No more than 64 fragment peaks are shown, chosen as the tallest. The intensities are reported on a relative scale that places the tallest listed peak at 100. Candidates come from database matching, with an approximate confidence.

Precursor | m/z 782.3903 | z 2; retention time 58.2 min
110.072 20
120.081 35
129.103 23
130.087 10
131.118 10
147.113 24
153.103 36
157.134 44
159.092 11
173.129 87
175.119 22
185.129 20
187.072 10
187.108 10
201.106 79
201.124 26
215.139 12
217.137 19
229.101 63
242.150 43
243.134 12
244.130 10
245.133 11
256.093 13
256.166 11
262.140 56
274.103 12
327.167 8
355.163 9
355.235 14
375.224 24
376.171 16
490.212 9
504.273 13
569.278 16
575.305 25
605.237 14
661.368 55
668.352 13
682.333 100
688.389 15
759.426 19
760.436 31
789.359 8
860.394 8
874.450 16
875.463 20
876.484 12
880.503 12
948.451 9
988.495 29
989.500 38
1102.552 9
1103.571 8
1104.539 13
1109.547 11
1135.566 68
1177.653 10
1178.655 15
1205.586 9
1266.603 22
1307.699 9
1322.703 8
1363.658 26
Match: TVPMFNDALAELN[Deamidated]K
Confidence: 0.99
Chemical formula: C69H110N16O23S; Calculated mass: 1562.7650 Da; Precursor error: +0.6 ppm; Cleavages seen: 12 of 13; Protein match: Small ribosomal subunit protein uS2 (rpsB, Q7N8P7); Precursor neutral mass: 1562.766 Da
Explained peaks: 147.113 y1+ +K, 262.140 y2+ +N[Deamidated], 375.224 y3+ +L, 504.273 y4+ +E, 575.305 y5+ +A, 688.389 y6+ +L, 759.426 y7+ +A, 874.450 y8+ +D, 988.495 y9+ +N, 1135.566 y10+ +F, 1266.603 y11+ +M, 1363.658 y12+ +P, 682.333 y12++, 201.124 b2+ +TV, 129.103 y1-H2O+, 130.087 y1-NH3+, 244.130 y2-H2O+, 173.129 a2+, 157.134 AL-CO internal, 185.129 AL internal, 187.072 DA internal, 201.106 PM-CO internal, 215.139 EL-CO internal, 229.101 PM internal, 243.134 EL internal, 256.166 ALA internal, 376.171 PMF internal, 490.212 PMFN internal, 605.237 PMFND internal, 120.081 Imm-F

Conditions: Origin (species): Photorhabdus laumondii. Digestion protease: trypsin. MS/MS acquired on Q Exactive.